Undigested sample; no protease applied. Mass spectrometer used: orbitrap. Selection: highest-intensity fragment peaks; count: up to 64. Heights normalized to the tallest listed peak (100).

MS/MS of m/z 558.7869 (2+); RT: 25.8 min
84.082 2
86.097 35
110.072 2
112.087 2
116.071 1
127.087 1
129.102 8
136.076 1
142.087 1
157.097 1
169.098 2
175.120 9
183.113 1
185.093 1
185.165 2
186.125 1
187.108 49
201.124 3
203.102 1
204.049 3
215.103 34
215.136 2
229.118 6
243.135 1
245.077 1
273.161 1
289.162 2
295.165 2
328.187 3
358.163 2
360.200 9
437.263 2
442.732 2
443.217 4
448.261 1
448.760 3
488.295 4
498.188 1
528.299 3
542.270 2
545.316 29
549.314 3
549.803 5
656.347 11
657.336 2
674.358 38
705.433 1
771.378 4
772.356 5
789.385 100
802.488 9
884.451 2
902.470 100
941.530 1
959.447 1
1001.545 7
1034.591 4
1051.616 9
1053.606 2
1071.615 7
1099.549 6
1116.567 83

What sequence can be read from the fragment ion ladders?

For the precursor at m/z 558.7869 in charge state 2+, the neutral mass is 1115.559 Da.

y ladder from the C-terminus, baseline water + proton = 19.018:
y1 175.120: +156.102 = R
y2 289.162: +114.042 = N
y3 360.200: +71.038 = A
y4 488.295: +128.095 = K
y5 545.316: +57.021 = G
y6 674.358: +129.042 = E
y7 789.385: +115.027 = D
y8 902.470: +113.085 = L/I
y9 1001.545: +99.075 = V
From the last y ion to the whole peptide (MH+): 115.02 = D

b series | from N-terminus | start H+ (1.007):
b2 215.103: +214.096 = a gap, perhaps D + V
b3 328.187: +113.084 = L/I
b4 443.217: +115.030 = D

matched_peptide = DVIDEGKANR; calculated_mass = 1115.557 Da. The ladders do not distinguish L from I.

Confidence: 99%
Marked peaks: 84.08 K-NH3 immonium | 86.10 L/I immonium | 112.09 R-NH3 immonium | 175.12 y1 | 186.13 int GK | 187.11 a2 | 201.12 int ID-CO | 215.10 b2 | 229.12 int ID | 245.08 int DE | 273.16 y5²⁺ | 289.16 y2 | 328.19 b3 | 358.16 int IDE | 360.20 y3 | 442.73 y8-H2O²⁺ | 443.22 b4 | 488.30 y4 | 545.32 y5 | 656.35 y6-H2O | 657.34 y6-NH3 | 674.36 y6 | 771.38 y7-H2O | 772.36 y7-NH3 | 789.39 y7 | 884.45 y8-H2O | 902.47 y8 | 1001.55 y9 | 1116.57 precursor